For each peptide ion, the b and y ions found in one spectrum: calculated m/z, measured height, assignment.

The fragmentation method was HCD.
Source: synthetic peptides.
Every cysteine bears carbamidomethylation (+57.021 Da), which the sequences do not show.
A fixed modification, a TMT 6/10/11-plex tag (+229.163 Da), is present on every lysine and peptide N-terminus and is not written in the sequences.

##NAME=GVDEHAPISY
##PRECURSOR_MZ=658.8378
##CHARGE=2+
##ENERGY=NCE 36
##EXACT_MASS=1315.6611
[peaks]
182.081; 5% [y1]
269.113; 11% [y2]
287.192; 3% [b1]
382.197; 2% [y3]
384.198; 78% [b5²⁺]
386.260; 6% [b2]
419.716; 35% [b6²⁺]
468.243; 11% [b7²⁺]
479.250; 10% [y4]
501.287; 59% [b3]
524.785; 2% [b8²⁺]
550.287; 2% [y5]
630.330; 100% [b4]
767.389; 48% [b5]
838.426; 23% [b6]

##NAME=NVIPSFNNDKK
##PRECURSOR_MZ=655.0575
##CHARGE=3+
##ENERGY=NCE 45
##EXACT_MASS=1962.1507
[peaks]
344.213; 100% [b1]
367.270; 12% [y2²⁺]
376.276; 18% [y1]
443.282; 79% [b2]
538.827; 1% [y5²⁺]
556.366; 30% [b3]
612.361; 2% [y6²⁺]
655.877; 2% [y7²⁺]
704.403; 5% [y8²⁺]
733.534; 10% [y2]
740.450; 3% [b5]
962.604; 2% [y4]
1310.747; 1% [y7]
1407.800; 4% [y8]

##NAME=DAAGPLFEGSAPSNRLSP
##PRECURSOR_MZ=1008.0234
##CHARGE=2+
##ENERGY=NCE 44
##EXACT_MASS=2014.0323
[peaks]
116.071; 7% [y1]
203.103; 5% [y2]
345.197; 100% [b1]
416.234; 59% [b2]
487.271; 39% [b3]
544.293; 39% [b4]
586.331; 2% [y5]
641.346; 8% [b5]
673.363; 3% [y6]
754.430; 17% [b6]
770.416; 6% [y7]
841.453; 2% [y8]
901.498; 4% [b7]
928.485; 2% [y9]
985.506; 7% [y10]
1030.541; 2% [b8]
1087.562; 2% [b9]
1114.549; 2% [y11]
1174.594; 2% [b10]
1245.631; 1% [b11]
1261.617; 2% [y12]
1374.701; 1% [y13]
1471.754; 1% [y14]
1528.775; 2% [y15]
1670.850; 2% [y17]

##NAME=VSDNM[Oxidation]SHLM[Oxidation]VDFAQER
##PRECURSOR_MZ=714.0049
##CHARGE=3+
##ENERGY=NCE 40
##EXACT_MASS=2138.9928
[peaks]
175.119; 57% [y1]
304.162; 8% [y2]
329.239; 24% [b1]
416.271; 11% [b2]
432.220; 7% [y3]
503.257; 13% [y4]
508.737; 12% [b7²⁺]
531.298; 70% [b3]
565.279; 5% [b8²⁺]
631.303; 2% [y10²⁺]
638.797; 3% [b9²⁺]
645.341; 75% [b4]
650.326; 100% [y5]
745.844; 4% [b11²⁺]
765.353; 33% [y6]
792.376; 16% [b5]
864.421; 35% [y7]
879.408; 22% [b6]
1011.456; 8% [y8]
1016.467; 2% [b7]
1124.541; 3% [y9]